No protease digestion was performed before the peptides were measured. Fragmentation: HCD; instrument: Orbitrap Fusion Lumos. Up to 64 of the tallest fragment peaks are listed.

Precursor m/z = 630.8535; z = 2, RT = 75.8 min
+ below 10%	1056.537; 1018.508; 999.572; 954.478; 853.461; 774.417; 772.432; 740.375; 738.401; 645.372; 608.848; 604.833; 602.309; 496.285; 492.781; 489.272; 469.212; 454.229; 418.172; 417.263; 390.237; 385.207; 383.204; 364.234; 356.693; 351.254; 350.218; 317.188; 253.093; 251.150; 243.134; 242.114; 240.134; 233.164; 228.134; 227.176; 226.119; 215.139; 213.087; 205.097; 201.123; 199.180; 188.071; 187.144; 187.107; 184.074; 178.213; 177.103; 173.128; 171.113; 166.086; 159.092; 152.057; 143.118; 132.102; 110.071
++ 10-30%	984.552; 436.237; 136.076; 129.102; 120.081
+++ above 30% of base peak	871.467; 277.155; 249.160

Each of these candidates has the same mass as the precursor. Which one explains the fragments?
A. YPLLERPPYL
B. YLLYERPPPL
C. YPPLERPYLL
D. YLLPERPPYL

Answer: D
Series b and y, matched ions: 5 for A, 7 for B, 2 for C and 11 for D.

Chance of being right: 0.99
Fragment assignments: 132.10 y(1); 136.08 Y immonium; 199.18 int(LL-28); 227.18 int(LL); 249.16 a(2); 277.16 b(2); 383.20 int(PER); 390.24 b(3); 436.24 y(7)(2+); 489.27 y(4); 492.78 y(8)(2+); 496.29 int(LPER); 645.37 y(5); 740.38 int(PERPPY); 772.43 b(6); 774.42 y(6); 853.46 y(7)-18; 871.47 y(7); 984.55 y(8)